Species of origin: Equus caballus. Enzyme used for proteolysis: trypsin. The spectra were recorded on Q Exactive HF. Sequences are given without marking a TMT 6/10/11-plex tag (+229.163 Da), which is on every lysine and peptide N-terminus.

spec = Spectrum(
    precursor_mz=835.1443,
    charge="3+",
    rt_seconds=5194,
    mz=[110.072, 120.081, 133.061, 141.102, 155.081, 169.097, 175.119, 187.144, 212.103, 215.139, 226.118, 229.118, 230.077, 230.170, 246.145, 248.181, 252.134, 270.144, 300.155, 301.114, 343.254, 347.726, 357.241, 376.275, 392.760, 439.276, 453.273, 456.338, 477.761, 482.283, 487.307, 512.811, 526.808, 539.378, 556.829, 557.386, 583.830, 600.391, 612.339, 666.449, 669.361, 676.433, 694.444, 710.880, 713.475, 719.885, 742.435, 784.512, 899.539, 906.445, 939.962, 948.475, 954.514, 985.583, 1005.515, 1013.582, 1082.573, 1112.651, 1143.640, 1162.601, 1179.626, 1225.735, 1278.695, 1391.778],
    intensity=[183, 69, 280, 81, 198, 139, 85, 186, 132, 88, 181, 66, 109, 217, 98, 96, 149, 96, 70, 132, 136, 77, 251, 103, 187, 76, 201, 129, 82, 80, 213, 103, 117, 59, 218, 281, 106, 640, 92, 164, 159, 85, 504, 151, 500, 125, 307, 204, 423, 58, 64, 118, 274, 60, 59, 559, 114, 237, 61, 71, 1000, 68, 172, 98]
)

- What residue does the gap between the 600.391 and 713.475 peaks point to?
  The match is leucine or isoleucine (L/I): gap 113.084, residue mass 113.084.

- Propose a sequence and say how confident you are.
  GTVLLADNVIVPGAPDFLAHVR - near certain, 99%

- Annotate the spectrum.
  y_11: 1179.626
b_4: 600.391
b_8: 1013.582
b_5: 713.475
b_7: 899.539
y_6: 742.435
y_8: 954.514
b_9: 1112.651
cleaved tag: 230.170
b_3: 487.307
b_6: 784.512
internal PG: 155.081
H immonium: 110.072
internal PGA: 226.118
y_12: 1278.695
internal AP: 169.097
internal ADN: 301.114
y_10: 1082.573
internal DN: 230.077
y_13: 1391.778
y_1: 175.119
y_8(2+): 477.761
internal AP-CO: 141.102
y_4: 482.283
y_11-NH3: 1162.601
internal LAD: 300.155
F immonium: 120.081
b_10: 1225.735
a_8: 985.583

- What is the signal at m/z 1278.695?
  What appears at m/z 1278.695 is y_12, namely the last 12 residues (VPGAPDFLAHVR), charge 1+.

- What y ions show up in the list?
  y1, y4, y6, y8, y10, y11, y12 and y13.

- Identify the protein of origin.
  Catechol O-methyltransferase (COMT, Q5H879), residues 210 to 231; number of other genes with the same peptide: 3.